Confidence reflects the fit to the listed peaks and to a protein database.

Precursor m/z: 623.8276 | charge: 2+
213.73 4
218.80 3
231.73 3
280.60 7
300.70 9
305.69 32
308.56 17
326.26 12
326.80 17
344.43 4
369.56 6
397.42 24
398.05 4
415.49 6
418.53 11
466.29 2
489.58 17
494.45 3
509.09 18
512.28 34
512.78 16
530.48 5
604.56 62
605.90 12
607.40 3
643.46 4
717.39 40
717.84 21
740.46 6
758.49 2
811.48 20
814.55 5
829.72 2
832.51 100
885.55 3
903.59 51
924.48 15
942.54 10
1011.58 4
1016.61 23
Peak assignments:
  418.53 y4
  489.58 y5
  604.56 y6
  717.39 y7
  832.51 y8
  903.59 y9
  1016.61 y10
  509.09 y10++
  344.43 b3
  415.49 b4
  530.48 b5
  643.46 b6
  758.49 b7
  829.72 b8
  942.54 b9
  814.55 y8-H2O
  885.55 y9-H2O
  326.26 b3-H2O
  397.42 b4-H2O
  512.28 b5-H2O
  740.46 b7-H2O
  811.48 b8-H2O
  924.48 b9-H2O
  1011.58 b10-H2O
Best candidate: ETLADLDALSAK (0.99)
Modifications: none | Formula: C53H91N13O21 | Calculated monoisotopic mass: 1245.6452 Da | Mass error: -3.7 ppm | Explained intensity: 75% | Bond coverage: 8 of 11 | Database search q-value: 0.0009 | Source protein: Uncharacterized protein (AB1Y20_008393, A0AB34ISZ6) | Residues: 32-43 | Species: Prymnesium parvum | Precursor neutral mass: 1245.641 Da

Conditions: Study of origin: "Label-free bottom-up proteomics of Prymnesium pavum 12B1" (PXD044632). The analysed material came from Prymnesium parvum. Conditions of this sample: strain: 12B1; material: lyophilized cell pellet; extract: tryptic peptides (urea/SDS lysate). The digesting enzyme was trypsin. Note that the data were acquired on Orbitrap Fusion with CID fragmentation. Fragment masses are of low resolution, good to about 0.5 m/z.